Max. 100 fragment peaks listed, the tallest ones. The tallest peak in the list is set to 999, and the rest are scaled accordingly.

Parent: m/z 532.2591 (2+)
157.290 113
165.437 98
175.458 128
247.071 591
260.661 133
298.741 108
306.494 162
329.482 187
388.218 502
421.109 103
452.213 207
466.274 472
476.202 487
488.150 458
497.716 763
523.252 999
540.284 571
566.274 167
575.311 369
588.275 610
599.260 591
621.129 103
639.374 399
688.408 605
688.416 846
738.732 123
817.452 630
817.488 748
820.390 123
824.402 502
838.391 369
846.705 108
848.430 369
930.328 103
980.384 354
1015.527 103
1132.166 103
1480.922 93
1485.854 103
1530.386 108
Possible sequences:
* DMEIAQTQK, 90%
Modified residues: none
Monoisotopic mass: 1062.5016 Da
Precursor mass error: +2.0 ppm
Matched intensity: 23%
Bond coverage: 3 of 8
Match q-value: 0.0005
From protein: Microtubule-associated protein 4 (MAP4, P27816)
Position in protein: 591-599
Measured neutral mass: 1062.504 Da
Order not fixed by the main ion series: D1-M2, A5-K9
Peak labels:
247.071 → b2
523.252 → precursor-H2O^2+
575.311 → y5
688.408 → y6
817.452 → y7

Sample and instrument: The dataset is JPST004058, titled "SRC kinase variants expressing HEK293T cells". The sample was prepared from Homo sapiens. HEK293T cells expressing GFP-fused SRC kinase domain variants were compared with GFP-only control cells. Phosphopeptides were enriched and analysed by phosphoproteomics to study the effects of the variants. Sample conditions: strain: HEK293T; material: cell lysate; extract: TiO2 phosphopeptide enrichment; genotype: GFP only (control). The digesting enzyme was trypsin.